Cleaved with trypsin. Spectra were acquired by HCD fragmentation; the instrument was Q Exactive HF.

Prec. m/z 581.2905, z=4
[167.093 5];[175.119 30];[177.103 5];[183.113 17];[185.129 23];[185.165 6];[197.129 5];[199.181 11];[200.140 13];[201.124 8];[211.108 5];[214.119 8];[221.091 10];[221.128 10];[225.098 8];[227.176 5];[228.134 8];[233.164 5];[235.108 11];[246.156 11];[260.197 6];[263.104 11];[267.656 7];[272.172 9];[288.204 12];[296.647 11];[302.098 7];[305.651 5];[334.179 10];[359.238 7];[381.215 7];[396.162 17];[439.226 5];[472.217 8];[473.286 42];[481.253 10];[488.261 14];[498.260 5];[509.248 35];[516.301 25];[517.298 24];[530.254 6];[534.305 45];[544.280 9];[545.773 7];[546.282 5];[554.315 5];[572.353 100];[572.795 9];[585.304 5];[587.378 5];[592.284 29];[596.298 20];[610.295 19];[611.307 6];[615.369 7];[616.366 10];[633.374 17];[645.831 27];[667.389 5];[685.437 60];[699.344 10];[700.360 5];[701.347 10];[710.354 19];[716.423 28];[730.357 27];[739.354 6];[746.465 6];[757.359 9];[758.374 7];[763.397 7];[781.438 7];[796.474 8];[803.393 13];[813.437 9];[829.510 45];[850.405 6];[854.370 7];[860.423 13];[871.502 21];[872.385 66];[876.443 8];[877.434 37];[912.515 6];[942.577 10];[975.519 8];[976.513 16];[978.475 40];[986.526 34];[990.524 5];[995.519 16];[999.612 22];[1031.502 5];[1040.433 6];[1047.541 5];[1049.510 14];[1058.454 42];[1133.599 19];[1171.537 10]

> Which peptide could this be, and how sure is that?
QVDFLNWEVTDH[Carbamidomethyl]NLHELR
How sure: fairly confident
Alternative assignments: n/a

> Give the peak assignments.
175.119 y1, 288.204 y2, 667.389 y5, 781.438 y6, 975.519 y7, 488.261 y7++, 545.773 y8++, 596.298 y9++, 645.831 y10++, 710.354 y11++, 803.393 y12++, 860.423 y13++, 228.134 b2, 701.347 y11-H2O++, 211.108 b2-NH3, 472.217 b4-H2O, 585.304 b5-H2O, 699.344 b6-H2O, 200.140 a2

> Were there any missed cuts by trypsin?
No site was missed.

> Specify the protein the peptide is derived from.
U3 small nucleolar ribonucleoprotein protein IMP3 (IMP3, Q9NV31), residues 15 to 32.

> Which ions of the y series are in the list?
y1, y2, y5, y6, y7, y8, y9, y10, y11, y12 and y13.

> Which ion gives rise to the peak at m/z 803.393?
The peak at m/z 803.393 comes from y12++, that is, the last 12 residues (WEVTDHNLHELR), charge 2+.